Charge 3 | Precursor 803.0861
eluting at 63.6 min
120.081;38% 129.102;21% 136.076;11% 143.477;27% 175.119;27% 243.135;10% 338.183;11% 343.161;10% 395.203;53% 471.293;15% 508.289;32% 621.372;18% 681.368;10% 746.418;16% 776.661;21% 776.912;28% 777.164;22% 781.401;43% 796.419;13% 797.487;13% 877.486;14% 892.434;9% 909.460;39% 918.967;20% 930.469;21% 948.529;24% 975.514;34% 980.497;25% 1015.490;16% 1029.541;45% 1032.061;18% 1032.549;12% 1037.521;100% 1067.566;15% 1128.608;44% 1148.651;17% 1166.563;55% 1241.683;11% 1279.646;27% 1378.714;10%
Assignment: AKASIQEMAVVLEGAQC[+57.0215]IIGYR [almost certain, 99%]
Modifications: carbamidomethylation on C17 | Precursor error: -1.4 ppm | Matched intensity: 61% | Species: Caenorhabditis elegans
Peak labels:
immonium Y 136.076
y1 175.119
int. LE 243.135
y2 338.183
y3 395.203
b5 471.293
y4 508.289
y5 621.372
y6 781.401
y7-NH3 892.434
y7 909.460
b9 930.469
y8 980.497
b10 1029.541
y9 1037.521
b11 1128.608
y10 1166.563
b12 1241.683
y11 1279.646
y12 1378.714

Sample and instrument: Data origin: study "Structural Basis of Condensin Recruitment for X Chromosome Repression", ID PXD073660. Biological source: Caenorhabditis elegans. Conditions of this sample: treatment: BS3 cross-linking; dose: 0.5 mM BS3; extract: in-gel trypsin digest of cross-linked bands. The protease used was trypsin. Analysis was carried out on Orbitrap Ascend.